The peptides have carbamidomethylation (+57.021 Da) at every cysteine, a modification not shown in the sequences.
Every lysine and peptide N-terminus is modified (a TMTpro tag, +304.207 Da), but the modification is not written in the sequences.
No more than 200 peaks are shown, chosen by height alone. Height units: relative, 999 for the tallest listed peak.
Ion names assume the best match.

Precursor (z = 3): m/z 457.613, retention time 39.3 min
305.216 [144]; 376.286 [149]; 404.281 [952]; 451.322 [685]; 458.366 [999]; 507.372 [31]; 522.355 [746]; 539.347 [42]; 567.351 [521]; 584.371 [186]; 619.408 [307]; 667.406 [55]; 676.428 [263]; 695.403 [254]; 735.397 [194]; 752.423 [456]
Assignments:
* 404.281 = b1
* 522.355 = y2
* 451.322 = y1
* 752.423 = b4
* 619.408 = y3
* 676.428 = y4
* 695.403 = b3
* 735.397 = b4-17
* 376.286 = a1
* 667.406 = a3
* 539.347 = a2
Leading candidate: VYQGPAK
Reliability: confident
Alternatives: n/a
Mods: only the fixed ones | Chemical formula: C51[13C]14H105N11[15N]4O16 | Calculated monoisotopic mass: 1369.8215 Da | Bond coverage: 5 of 6 | Protein match: Peroxisomal multifunctional enzyme type 2 (HSD17B4, P51659) | Residues: 675-681 | Organism: Homo sapiens | Precursor neutral mass: 1369.817 Da | Order not fixed by the main ion series: Y2-Q3

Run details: Species sampled: Homo sapiens. Sample conditions: run type: fraction series; extract: whole proteome (no phospho-enrichment); tmt channels: vehicle (DMSO) or ALK inhibitor (AL1), monoculture or coculture with fibroblasts, 4 replicates each; fraction: 19. Proteins were proteolysed with trypsin. The data come from Q Exactive.